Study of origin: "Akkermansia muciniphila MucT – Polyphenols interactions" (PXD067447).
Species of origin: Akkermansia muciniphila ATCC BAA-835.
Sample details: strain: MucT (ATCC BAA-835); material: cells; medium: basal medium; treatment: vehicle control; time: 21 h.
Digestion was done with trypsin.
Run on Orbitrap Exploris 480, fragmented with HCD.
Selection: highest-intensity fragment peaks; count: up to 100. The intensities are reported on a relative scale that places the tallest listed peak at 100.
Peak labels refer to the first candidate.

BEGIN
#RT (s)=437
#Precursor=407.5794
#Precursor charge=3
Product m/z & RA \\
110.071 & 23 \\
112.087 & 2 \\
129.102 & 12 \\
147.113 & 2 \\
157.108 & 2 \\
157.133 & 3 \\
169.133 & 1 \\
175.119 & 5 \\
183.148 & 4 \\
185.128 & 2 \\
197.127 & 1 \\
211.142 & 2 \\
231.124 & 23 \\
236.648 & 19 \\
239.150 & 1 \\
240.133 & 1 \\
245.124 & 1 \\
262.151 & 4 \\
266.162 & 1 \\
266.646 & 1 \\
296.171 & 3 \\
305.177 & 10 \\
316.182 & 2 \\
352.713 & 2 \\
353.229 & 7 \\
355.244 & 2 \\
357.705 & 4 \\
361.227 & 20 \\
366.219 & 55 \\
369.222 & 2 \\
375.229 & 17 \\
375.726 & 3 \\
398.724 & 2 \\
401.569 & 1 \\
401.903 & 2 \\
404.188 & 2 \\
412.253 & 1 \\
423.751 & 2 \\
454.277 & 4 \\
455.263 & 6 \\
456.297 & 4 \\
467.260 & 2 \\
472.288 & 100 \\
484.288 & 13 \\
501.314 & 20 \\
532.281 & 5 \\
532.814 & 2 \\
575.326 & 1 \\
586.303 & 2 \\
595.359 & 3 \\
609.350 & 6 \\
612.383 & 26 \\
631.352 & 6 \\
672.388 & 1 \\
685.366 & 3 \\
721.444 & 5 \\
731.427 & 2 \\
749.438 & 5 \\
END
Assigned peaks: [(110.071, "immonium H"), (112.087, "immonium R-NH3"), (157.108, "y1-H2O"), (175.119, "y1"), (183.148, "internal-PL-CO"), (211.142, "internal-PL"), (236.648, "y4^2"), (239.150, "b2-NH3"), (245.124, "y2-NH3"), (262.151, "y2"), (266.162, "internal-KH"), (296.171, "y5-H2O^2"), (305.177, "y5^2"), (355.244, "b3"), (366.219, "b6-H2O^2"), (369.222, "y6^2"), (401.903, "p-NH3^3"), (423.751, "b7^2"), (454.277, "y4-H2O"), (455.263, "y4-NH3"), (467.260, "b4-NH3"), (472.288, "y4"), (484.288, "b4"), (532.814, "y9^2"), (595.359, "b5-NH3"), (609.350, "y5"), (612.383, "b5"), (721.444, "a6"), (731.427, "b6-H2O"), (749.438, "b6")]
Ranked matches:
1. RVVEKHPLSR, firm
Error: +1.2 ppm; Explained intensity: 68%; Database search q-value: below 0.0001; From protein: Tetratricopeptide TPR_2 repeat protein (Amuc_0610, B2UPH0); Species: Akkermansia muciniphila; Residues whose order the peaks leave open: none